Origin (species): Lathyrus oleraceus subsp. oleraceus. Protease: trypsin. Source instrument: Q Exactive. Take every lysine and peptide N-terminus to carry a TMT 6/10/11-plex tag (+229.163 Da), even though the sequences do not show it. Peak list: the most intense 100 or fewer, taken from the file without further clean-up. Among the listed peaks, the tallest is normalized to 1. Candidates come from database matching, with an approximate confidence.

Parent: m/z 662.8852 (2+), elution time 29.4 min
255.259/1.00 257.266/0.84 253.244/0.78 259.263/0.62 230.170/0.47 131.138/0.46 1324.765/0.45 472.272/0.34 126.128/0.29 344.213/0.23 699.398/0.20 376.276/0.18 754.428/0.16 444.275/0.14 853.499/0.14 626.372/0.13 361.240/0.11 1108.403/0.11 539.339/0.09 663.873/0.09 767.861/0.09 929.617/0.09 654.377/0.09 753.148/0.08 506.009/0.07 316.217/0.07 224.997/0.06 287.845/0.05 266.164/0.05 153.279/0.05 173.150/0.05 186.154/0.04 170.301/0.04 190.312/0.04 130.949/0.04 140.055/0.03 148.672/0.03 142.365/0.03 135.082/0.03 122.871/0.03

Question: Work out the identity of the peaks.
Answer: y1 376.276 | y2 539.339 | y3 626.372 | y4 754.428 | y5 853.499 | b1 344.213 | b2 472.272 | b4 699.398 | a1 316.217 | a2 444.275 | prec-NH3 2+ 654.377 | prec 1324.765 | intact tag 230.170 | tag reporter 126.128 | tag reporter 131.138

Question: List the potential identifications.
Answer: NQVQSYK - high

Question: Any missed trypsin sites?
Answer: No.

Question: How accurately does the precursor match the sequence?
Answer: Error +0.5 ppm vs. calculated m/z 662.8849.

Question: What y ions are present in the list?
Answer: y1, y2, y3, y4 and y5.